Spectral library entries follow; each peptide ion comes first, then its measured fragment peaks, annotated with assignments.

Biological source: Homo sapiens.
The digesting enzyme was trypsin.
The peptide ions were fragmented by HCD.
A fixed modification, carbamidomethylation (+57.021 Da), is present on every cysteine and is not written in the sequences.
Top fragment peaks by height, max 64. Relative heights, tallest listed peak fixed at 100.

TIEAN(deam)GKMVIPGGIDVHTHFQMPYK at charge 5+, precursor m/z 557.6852
101.072 | 5 = Q immonium; 110.072 | 4 = H immonium; 120.081 | 11 = F immonium;
129.102 | 11 = y1-18; 136.076 | 8 = Y immonium; 143.118 | 6;
147.113 | 7 = y1; 155.082 | 6 = internal-PG; 173.092 | 4;
173.129 | 7; 187.144 | 100 = a2; 201.124 | 7;
212.103 | 6 = internal-PGG; 215.139 | 28 = b2; 234.145 | 4;
243.134 | 8 = internal-IE; 344.178 | 4 = b3; 407.230 | 17 = y3;
437.253 | 4; 440.214 | 10 = internal-PGGID; 531.261 | 10;
537.311 | 13; 538.258 | 4; 539.286 | 7;
570.282 | 6; 576.284 | 36 = y15^3; 593.850 | 12;
594.770 | 4; 595.284 | 8; 602.297 | 6;
614.250 | 6; 644.331 | 14; 644.820 | 7;
650.394 | 5; 676.374 | 8; 693.913 | 12;
701.832 | 12 = y11^2; 713.327 | 11; 715.386 | 6;
728.393 | 19; 731.334 | 10; 771.888 | 4;
772.389 | 4; 786.884 | 7 = y13^2; 813.394 | 5 = y6;
815.397 | 25 = y14^2; 826.415 | 5; 841.481 | 4;
844.422 | 8; 846.401 | 6 = b8; 854.921 | 5 = y15-18^2;
855.407 | 5 = y15-17^2; 863.923 | 44 = y15^2; 872.434 | 4;
873.487 | 5; 910.505 | 6; 921.475 | 4;
928.504 | 5; 945.468 | 7 = b9; 950.454 | 7 = y7;
1051.501 | 7 = y8; 1188.566 | 5 = y9; 1189.565 | 6 = y9+i;
1320.618 | 4
Confidence: 99%

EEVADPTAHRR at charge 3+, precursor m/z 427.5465
102.055 | 8 = a1; 110.071 | 11 = H immonium; 112.087 | 2 = R-17 immonium;
115.087 | 2; 129.066 | 2; 129.102 | 6;
130.086 | 3; 143.118 | 2 = internal-VA-28; 147.113 | 4;
159.112 | 2; 167.081 | 3; 171.113 | 3 = internal-VA;
175.119 | 9 = y1; 181.097 | 2 = internal-PT-18; 185.092 | 1 = internal-DP-28;
187.108 | 2; 195.076 | 5; 199.107 | 1 = internal-PT;
213.087 | 6 = internal-DP; 223.155 | 4; 226.117 | 2;
231.098 | 7 = a2; 241.082 | 7 = b2-18; 251.150 | 6;
259.092 | 3 = b2; 261.156 | 2; 270.162 | 1 = y4^2;
273.473 | 2; 277.661 | 3; 312.153 | 3;
314.491 | 1; 320.684 | 2 = y5^2; 325.677 | 2;
326.186 | 2; 339.194 | 2; 340.151 | 4 = b3-18;
347.199 | 3; 348.193 | 2; 360.207 | 6 = y6-18^2;
360.699 | 10 = y6-17^2; 369.212 | 100 = y6^2; 371.198 | 5;
390.194 | 5; 418.213 | 3 = y7-17^2; 423.701 | 2;
440.716 | 3; 445.240 | 4; 446.222 | 3;
451.252 | 2 = y3-17; 453.732 | 1 = y8-17^2; 454.715 | 11;
462.244 | 26 = y8^2; 503.244 | 3; 511.777 | 15 = y9^2;
522.290 | 3 = y4-17; 553.270 | 2; 563.304 | 3 = internal-PTAHR;
567.274 | 3; 576.301 | 2 = y10^2; 581.318 | 2;
604.329 | 2; 623.334 | 1 = y5-17; 720.387 | 1 = y6-17;
772.356 | 2
Confidence: 99%

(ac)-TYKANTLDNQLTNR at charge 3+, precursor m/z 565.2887
118.813 | 4; 120.080 | 4; 126.091 | 41;
129.102 | 5; 136.075 | 23 = Y immonium; 143.118 | 8;
152.131 | 4; 173.128 | 4; 175.119 | 25 = y1;
187.143 | 5; 219.529 | 5; 230.076 | 8 = internal-DN;
237.123 | 48; 242.150 | 9 = internal-QL; 256.004 | 6;
265.118 | 9; 274.279 | 5; 284.008 | 22;
289.159 | 8 = y2; 323.597 | 5; 334.176 | 6;
338.177 | 6; 347.177 | 7; 352.172 | 9 = b6-18^2;
355.684 | 7; 356.192 | 12 = internal-NQL; 361.179 | 12 = b6^2;
374.785 | 6; 390.208 | 93 = y3; 409.878 | 5;
416.390 | 6; 417.211 | 5 = b3-18; 435.222 | 29 = b3;
445.575 | 6; 446.425 | 5; 464.955 | 8;
479.966 | 9; 503.291 | 100 = y4; 506.263 | 8 = b4;
507.969 | 10; 520.990 | 30; 614.320 | 12 = y5-17;
620.298 | 10 = b5; 631.349 | 27 = y5; 703.336 | 21 = b6-18;
721.353 | 29 = b6; 728.370 | 10 = y6-17; 745.392 | 38 = y6;
843.395 | 38 = y7-17; 860.413 | 93 = y7; 1246.530 | 7;
1388.768 | 7; 1404.302 | 8
Confidence: 99%